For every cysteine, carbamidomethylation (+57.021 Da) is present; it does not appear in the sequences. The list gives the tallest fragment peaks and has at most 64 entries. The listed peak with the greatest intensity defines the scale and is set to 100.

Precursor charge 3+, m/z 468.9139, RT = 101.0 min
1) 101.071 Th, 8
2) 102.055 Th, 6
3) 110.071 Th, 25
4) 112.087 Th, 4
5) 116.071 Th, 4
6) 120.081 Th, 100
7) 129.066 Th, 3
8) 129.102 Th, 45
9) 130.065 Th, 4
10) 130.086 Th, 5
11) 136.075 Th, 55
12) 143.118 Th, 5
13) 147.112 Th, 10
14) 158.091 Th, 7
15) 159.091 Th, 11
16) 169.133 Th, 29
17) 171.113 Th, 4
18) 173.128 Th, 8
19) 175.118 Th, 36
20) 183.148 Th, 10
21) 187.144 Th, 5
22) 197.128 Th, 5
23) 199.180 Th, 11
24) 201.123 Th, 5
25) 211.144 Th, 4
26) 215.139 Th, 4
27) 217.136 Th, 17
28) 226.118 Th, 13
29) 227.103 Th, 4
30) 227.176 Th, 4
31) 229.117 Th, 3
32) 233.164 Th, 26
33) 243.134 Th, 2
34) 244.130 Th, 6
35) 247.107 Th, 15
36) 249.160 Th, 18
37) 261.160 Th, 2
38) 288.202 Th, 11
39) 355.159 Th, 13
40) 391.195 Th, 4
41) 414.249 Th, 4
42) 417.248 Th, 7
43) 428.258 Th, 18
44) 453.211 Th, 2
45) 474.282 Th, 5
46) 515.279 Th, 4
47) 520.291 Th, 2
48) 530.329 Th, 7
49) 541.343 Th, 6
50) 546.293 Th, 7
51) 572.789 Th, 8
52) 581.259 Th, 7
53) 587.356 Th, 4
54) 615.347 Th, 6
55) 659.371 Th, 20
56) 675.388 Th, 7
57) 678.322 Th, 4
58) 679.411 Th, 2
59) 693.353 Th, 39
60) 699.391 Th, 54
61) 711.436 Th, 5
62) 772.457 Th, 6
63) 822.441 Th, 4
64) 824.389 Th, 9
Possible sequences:
1) FLDSDKPQWLR | 99%
Error: +0.1 ppm
Explained intensity: 36%
Bond coverage: 7 of 10
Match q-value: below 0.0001
Protein match: Protein MON2 homolog (Mon2, Q80TL7)
Position in protein: 341-351
Residues whose order the peaks leave open: F1-L2, S4-D5, P7-Q8
Peak labels:
1) 101.071 Th, 8 (immonium Q)
2) 102.055 Th, 6 (n/a)
3) 110.071 Th, 25 (n/a)
4) 112.087 Th, 4 (immonium R-NH3)
5) 116.071 Th, 4 (n/a)
6) 120.081 Th, 100 (immonium F)
7) 129.066 Th, 3 (n/a)
8) 129.102 Th, 45 (n/a)
9) 130.065 Th, 4 (n/a)
10) 130.086 Th, 5 (n/a)
11) 136.075 Th, 55 (n/a)
12) 143.118 Th, 5 (n/a)
13) 147.112 Th, 10 (n/a)
14) 158.091 Th, 7 (y1-NH3)
15) 159.091 Th, 11 (immonium W)
16) 169.133 Th, 29 (n/a)
17) 171.113 Th, 4 (n/a)
18) 173.128 Th, 8 (n/a)
19) 175.118 Th, 36 (y1)
20) 183.148 Th, 10 (n/a)
21) 187.144 Th, 5 (n/a)
22) 197.128 Th, 5 (n/a)
23) 199.180 Th, 11 (n/a)
24) 201.123 Th, 5 (n/a)
25) 211.144 Th, 4 (n/a)
26) 215.139 Th, 4 (n/a)
27) 217.136 Th, 17 (n/a)
28) 226.118 Th, 13 (n/a)
29) 227.103 Th, 4 (n/a)
30) 227.176 Th, 4 (n/a)
31) 229.117 Th, 3 (n/a)
32) 233.164 Th, 26 (a2)
33) 243.134 Th, 2 (n/a)
34) 244.130 Th, 6 (n/a)
35) 247.107 Th, 15 (n/a)
36) 249.160 Th, 18 (n/a)
37) 261.160 Th, 2 (b2)
38) 288.202 Th, 11 (y2)
39) 355.159 Th, 13 (n/a)
40) 391.195 Th, 4 (n/a)
41) 414.249 Th, 4 (y6 2+)
42) 417.248 Th, 7 (n/a)
43) 428.258 Th, 18 (n/a)
44) 453.211 Th, 2 (n/a)
45) 474.282 Th, 5 (y3)
46) 515.279 Th, 4 (y8 2+)
47) 520.291 Th, 2 (n/a)
48) 530.329 Th, 7 (n/a)
49) 541.343 Th, 6 (n/a)
50) 546.293 Th, 7 (n/a)
51) 572.789 Th, 8 (y9 2+)
52) 581.259 Th, 7 (n/a)
53) 587.356 Th, 4 (n/a)
54) 615.347 Th, 6 (n/a)
55) 659.371 Th, 20 (n/a)
56) 675.388 Th, 7 (n/a)
57) 678.322 Th, 4 (n/a)
58) 679.411 Th, 2 (n/a)
59) 693.353 Th, 39 (n/a)
60) 699.391 Th, 54 (y5)
61) 711.436 Th, 5 (n/a)
62) 772.457 Th, 6 (n/a)
63) 822.441 Th, 4 (n/a)
64) 824.389 Th, 9 (n/a)

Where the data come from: Derived from Mus musculus. Proximity labeling proteomics was used to identify the proteome of plaque-associated axonal spheroids in Alzheimer's disease model mice. Brain sections from 5XFAD mice were labeled using Lamp1 as the bait and compared with a control labeling reaction. Digestion of the proteins employed trypsin. Fragmentation was carried out by HCD, with Q Exactive as the instrument.